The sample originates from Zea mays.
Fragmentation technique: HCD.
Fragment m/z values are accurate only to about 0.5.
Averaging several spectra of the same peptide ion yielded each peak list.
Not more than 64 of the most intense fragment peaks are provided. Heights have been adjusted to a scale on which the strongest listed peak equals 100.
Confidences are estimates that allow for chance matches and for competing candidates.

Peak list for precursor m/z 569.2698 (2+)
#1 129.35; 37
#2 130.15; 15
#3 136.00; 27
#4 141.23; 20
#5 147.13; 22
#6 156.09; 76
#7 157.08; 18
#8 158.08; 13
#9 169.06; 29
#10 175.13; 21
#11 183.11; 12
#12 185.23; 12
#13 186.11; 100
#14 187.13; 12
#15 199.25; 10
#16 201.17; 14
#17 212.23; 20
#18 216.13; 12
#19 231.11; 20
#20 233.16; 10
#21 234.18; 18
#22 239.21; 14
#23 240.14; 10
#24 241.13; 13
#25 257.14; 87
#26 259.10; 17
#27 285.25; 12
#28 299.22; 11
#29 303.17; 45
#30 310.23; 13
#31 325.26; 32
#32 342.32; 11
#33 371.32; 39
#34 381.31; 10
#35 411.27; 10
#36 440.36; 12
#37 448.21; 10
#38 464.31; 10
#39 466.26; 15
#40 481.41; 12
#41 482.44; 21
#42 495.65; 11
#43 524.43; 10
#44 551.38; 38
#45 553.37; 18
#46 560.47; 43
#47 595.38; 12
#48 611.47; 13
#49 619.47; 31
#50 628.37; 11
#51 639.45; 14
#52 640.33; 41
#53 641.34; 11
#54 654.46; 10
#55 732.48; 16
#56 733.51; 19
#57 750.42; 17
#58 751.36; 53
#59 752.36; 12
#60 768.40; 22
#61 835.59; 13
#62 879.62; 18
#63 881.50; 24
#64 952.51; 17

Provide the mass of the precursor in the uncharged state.
Neutral mass: 1136.525 Da; formula: (m/z − 1.00728) × 2.

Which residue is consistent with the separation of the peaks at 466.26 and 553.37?
Subtraction gives 87.11, which matches the residue mass of serine (S) (87.03).

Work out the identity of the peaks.
156.09,y1
303.17,y2
466.26,y3
553.37,y4
640.33,y5
768.40,y6
881.50,y7
952.51,y8
186.11,b2
257.14,b3
448.21,y3-H2O
751.36,y6-NH3
169.06,b2-NH3
239.21,b3-H2O
342.32,a4
560.47,prec-H2O 2+
136.00,immonium Y
641.34,y5 iso1
752.36,y6-NH3 iso1

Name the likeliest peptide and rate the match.
ANALQSSYFH
Conf.: very high
Competing matches: nothing close

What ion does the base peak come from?
The peak at m/z 186.11 is b2: the first 2 residues (AN), charge 1+.

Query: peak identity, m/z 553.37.
The annotation at m/z 553.37 is y4, which stands for the last 4 residues (SYFH), charge 1+.